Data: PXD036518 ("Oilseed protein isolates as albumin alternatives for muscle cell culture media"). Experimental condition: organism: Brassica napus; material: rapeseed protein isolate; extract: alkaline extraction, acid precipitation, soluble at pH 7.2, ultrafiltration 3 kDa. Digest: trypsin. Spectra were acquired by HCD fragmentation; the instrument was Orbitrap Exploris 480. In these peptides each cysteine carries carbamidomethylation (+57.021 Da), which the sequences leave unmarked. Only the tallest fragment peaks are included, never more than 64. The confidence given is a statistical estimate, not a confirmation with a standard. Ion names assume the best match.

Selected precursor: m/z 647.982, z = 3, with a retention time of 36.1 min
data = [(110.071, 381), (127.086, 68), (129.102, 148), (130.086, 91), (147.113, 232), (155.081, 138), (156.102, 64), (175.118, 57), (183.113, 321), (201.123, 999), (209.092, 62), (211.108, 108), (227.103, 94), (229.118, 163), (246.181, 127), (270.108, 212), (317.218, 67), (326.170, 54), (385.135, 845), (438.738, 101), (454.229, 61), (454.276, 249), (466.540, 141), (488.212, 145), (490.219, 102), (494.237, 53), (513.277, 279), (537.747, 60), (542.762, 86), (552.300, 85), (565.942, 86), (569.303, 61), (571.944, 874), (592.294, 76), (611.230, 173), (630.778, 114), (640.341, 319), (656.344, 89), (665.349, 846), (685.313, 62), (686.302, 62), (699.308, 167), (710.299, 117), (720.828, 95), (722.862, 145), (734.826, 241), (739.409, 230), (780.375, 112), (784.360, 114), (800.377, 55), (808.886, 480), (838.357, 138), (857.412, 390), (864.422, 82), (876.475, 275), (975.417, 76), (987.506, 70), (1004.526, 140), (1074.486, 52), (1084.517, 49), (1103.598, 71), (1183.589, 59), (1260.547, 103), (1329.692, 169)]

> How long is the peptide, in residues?
18 residues long.

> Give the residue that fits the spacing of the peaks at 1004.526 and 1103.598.
The distance between the peaks is 99.072, which fits the residue mass of valine (V), 99.068.

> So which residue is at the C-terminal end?
It is lysine (K).

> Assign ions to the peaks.
110.071 Imm-H
127.086 int(PG-CO)
129.102 y1-H2O
130.086 y1-NH3
147.113 y1
155.081 int(PG)
201.123 a2
209.092 int(PE-H2O)
211.108 b2-H2O
227.103 int(PE)
229.118 b2
246.181 y2
270.108 int(PGD)
317.218 y3
326.170 b3
385.135 int(PGDD)
438.738 y8++
454.229 int(PEVQ)
454.276 y4
494.237 int(EVQH)
552.300 y10++
569.303 y5
571.944 y16+++
611.230 int(PGDDPE)
640.341 y6
656.344 y12-H2O++
665.349 y12++
710.299 b7
722.862 y13++
739.409 y7
780.375 y14++
800.377 y15-NH3++
808.886 y15++
857.412 y16++
876.475 y8
987.506 y9-NH3
1004.526 y9
1103.598 y10
1329.692 y12

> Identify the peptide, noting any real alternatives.
EVPGDDPEVQHVADHAVK, probability 99%